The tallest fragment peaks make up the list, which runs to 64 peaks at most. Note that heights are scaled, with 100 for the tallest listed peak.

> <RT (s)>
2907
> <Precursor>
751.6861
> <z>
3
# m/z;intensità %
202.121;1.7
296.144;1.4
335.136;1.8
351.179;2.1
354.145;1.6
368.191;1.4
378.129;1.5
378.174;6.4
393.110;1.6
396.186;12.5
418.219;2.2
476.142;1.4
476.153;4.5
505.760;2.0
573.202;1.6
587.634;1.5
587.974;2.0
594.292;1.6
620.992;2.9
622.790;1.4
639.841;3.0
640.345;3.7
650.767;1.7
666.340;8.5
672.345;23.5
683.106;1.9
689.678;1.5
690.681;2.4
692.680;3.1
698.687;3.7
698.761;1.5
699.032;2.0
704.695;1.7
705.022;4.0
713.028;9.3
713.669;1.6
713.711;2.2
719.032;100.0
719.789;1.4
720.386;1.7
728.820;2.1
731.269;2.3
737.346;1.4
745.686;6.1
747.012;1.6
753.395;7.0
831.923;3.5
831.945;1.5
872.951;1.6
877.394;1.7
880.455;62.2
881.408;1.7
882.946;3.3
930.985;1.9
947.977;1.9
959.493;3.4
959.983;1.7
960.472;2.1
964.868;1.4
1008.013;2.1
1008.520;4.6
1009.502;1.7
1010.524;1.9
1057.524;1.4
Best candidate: AS[Phospho]PGTPGTPELRPTFSPAFSR [very likely, 85%]
Modifications: phosphorylation on S2
Molecular formula: C97H150N27O33P
Monoisotopic mass: 2252.0627 Da
Precursor mass error: -11.6 ppm
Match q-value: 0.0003
Protein match: LIM domain-binding protein 3 (LDB3, O75112)
Protein positions: 128-148
Taxon: Homo sapiens
Precursor neutral mass: 2252.036 Da
Stretches of unproven order: A1-S2, G7-E10, L11-R12, P13-R21
Fragment ions: 719.032 (p-H3PO4³⁺), 880.455 (y16²⁺), 672.345 (y19³⁺), 396.186 (b5-H3PO4), 745.686 (p-H2O³⁺), 1008.520 (y19²⁺+i), 476.153 (b5-H2O), 640.345 (y11²⁺+i), 831.923 (y15²⁺), 959.493 (y18²⁺), 639.841 (y11²⁺), 731.269 (b8-H2O), 1008.013 (y19²⁺), 930.985 (y17²⁺), 877.394 (b10-H3PO4), 1009.502 (y9), 393.110 (b4), 573.202 (b6-H2O), 622.790 (b12²⁺)

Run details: Sample origin: Homo sapiens. The digesting enzyme was trypsin. Analysis was carried out on autoflex.